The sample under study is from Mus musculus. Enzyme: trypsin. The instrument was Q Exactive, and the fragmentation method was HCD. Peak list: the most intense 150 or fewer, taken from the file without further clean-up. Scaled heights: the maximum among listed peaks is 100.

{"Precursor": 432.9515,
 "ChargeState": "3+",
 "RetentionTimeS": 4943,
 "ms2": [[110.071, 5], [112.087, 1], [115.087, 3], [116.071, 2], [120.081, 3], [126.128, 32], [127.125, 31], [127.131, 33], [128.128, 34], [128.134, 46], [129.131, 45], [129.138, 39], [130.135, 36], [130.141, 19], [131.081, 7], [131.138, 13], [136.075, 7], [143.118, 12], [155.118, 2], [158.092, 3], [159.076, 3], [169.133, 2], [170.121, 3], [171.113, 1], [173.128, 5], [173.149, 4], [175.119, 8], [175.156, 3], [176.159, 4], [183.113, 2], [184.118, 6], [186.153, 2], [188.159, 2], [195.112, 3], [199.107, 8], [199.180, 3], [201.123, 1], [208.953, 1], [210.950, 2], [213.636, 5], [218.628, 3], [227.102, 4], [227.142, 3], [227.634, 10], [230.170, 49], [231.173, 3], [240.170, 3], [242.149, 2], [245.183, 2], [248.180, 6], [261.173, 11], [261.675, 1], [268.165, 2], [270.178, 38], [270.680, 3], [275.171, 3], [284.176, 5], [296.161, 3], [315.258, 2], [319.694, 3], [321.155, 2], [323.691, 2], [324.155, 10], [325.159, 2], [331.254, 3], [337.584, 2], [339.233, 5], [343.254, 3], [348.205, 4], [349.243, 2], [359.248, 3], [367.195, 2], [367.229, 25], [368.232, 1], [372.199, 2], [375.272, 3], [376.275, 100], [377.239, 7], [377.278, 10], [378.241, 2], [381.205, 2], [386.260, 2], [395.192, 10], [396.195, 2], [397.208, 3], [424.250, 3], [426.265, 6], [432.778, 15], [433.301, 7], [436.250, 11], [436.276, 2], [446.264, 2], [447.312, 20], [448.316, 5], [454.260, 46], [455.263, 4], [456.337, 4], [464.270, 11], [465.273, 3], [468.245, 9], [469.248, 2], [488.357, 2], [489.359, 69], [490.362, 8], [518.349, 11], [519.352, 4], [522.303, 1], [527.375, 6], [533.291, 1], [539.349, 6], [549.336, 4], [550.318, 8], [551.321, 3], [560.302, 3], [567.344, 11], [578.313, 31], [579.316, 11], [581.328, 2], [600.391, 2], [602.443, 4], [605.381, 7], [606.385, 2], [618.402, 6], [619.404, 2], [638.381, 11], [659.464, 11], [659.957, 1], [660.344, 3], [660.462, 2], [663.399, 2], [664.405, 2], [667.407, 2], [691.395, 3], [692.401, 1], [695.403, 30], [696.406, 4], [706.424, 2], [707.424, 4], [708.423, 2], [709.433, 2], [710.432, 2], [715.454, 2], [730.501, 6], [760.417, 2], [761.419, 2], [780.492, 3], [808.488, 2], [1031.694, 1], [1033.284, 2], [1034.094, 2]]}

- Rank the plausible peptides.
  (+229.16)-HSIAGIIK(+229.16) (prob. 99%)

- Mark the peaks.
  immonium H 110.071
reporter 126.128
reporter 127.125
reporter 127.131
reporter 128.128
reporter 128.134
reporter 129.131
reporter 129.138
reporter 130.135
reporter 130.141
reporter 131.138
int. GI-CO 143.118
int. GI 171.113
int. SI-CO 173.128
int. SI-H2O 183.113
b1++ 184.118
int. SI 201.123
b2-H2O++ 218.628
b2++ 227.634
whole tag 230.170
whole tag 13C 231.173
int. IAG 242.149
y2++ 245.183
b3-H2O++ 275.171
b3++ 284.176
b4++ 319.694
a1 339.233
b5++ 348.205
y1-NH3 359.248
b1 367.229
b1 13C 368.232
y1 376.275
y1 13C 377.278
a2 426.265
b2-H2O 436.250
b2 454.260
b2 13C 455.263
y2 489.359
y2 13C 490.362
a3 539.349
b3-H2O 549.336
b3 567.344
y3 602.443
b4 638.381
y4 659.464
y4 13C 660.462
a5 667.407
b5 695.403
b5 13C 696.406
y5 730.501
a6 780.492
b6 808.488
Probably co-isolated: (+229.16)-FSNISAAK(+229.16), 3+, precursor 432.60. Ions: y2 447.312, b2 464.270, y3 518.349, b3 578.313, y4 605.381, b4 691.395